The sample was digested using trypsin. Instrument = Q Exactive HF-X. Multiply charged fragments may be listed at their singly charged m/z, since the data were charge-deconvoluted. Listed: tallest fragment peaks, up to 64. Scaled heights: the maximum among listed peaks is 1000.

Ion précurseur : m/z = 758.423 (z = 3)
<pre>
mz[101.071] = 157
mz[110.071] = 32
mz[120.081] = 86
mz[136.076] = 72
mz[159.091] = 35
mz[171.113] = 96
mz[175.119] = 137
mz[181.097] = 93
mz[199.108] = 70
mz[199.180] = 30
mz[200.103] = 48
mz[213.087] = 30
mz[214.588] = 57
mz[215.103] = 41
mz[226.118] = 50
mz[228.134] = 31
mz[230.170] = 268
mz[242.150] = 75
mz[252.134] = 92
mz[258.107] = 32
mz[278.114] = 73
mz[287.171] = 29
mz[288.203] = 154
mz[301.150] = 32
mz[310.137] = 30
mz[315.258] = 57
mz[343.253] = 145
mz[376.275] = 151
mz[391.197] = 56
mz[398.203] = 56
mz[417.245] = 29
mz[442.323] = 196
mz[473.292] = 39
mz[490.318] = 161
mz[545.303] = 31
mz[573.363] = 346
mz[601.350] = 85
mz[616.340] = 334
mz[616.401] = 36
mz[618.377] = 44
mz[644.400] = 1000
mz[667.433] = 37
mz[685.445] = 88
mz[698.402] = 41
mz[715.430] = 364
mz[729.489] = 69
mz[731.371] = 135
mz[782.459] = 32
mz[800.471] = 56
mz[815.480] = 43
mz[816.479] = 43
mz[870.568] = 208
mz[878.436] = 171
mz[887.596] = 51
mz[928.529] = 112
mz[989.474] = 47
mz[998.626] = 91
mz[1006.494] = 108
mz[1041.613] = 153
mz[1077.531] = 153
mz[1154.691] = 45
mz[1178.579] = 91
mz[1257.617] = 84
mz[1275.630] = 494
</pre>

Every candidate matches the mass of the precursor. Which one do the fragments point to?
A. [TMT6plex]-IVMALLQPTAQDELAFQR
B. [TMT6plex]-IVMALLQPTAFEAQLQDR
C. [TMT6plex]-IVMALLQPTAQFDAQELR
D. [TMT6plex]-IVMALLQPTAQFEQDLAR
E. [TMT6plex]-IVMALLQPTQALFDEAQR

Option C: [TMT6plex]-IVMALLQPTAQFDAQELR. Compare the matched b and y ions: 12 for A, 11 for B, 17 for C, 13 for D and 12 for E.

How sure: high
Assigned peaks: 175.119 y1 +R | 288.203 y2 +L | 417.245 y3 +E | 545.303 y4 +Q | 616.340 y5 +A | 731.371 y6 +D | 878.436 y7 +F | 1006.494 y8 +Q | 1077.531 y9 +A | 1178.579 y10 +T | 1275.630 y11 +P | 343.253 b1 +[TMT6plex]-I | 442.323 b2 +V | 573.363 b3 +M | 644.400 b4 +A | 870.568 b6 +LL | 998.626 b7 +Q | 989.474 y8-NH3 | 1257.617 y11-H2O | 315.258 a1 | 616.401 a4 | 171.113 int(PT-CO) | 181.097 int(PT-H2O) | 199.108 int(PT) | 200.103 int(AQ) | 226.118 int(QP) | 242.150 int(LQ) | 258.107 int(QE) | 301.150 int(TAQ) | 398.203 int(QPTA) | 101.071 imm. Q | 120.081 imm. F | 230.170 tag ion